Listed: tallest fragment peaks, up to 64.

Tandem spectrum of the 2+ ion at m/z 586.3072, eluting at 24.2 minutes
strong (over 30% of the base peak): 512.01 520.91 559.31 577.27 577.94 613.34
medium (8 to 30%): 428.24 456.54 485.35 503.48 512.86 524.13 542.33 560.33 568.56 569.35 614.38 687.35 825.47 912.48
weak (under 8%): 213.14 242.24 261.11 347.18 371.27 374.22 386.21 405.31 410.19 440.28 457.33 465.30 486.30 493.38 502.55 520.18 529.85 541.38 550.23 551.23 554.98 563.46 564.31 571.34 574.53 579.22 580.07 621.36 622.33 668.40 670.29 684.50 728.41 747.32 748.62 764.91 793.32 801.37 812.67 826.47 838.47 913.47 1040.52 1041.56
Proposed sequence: RTLNQPDSQL (0.99)
Modifications: none | Elemental formula: C48H82N16O18 | Monoisotopic mass: 1170.5993 Da | Backbone bonds with an ion: 6 of 9 | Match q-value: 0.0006 | Protein: Alpha-1-antitrypsin (SERPINA1, P01009) | Position in protein: 125-134 | Protein's organism: Homo sapiens | Residues whose order the peaks leave open: R1-L3, P6-D7
Fragment assignments: 347.18 y3, 559.31 y5, 687.35 y6, 801.37 y7, 371.27 b3, 485.35 b4, 613.34 b5, 825.47 b7, 912.48 b8, 1040.52 b9, 520.91 b9++, 242.24 y2-H2O, 541.38 y5-H2O, 542.33 y5-NH3, 670.29 y6-NH3, 577.27 prec-H2O++, 486.30 b4 isotope, 560.33 y5 isotope, 614.38 b5 isotope, 826.47 b7 isotope, 913.47 b8 isotope, 1041.56 b9 isotope

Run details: The sample originates from Homo sapiens. The sample: method: Orbitrap Fusion Lumos, chymotrypsin digest, CID. The digest was prepared with chymotrypsin. Ion dissociation was performed by CID. MS2 resolution: low (0.5 m/z tolerance).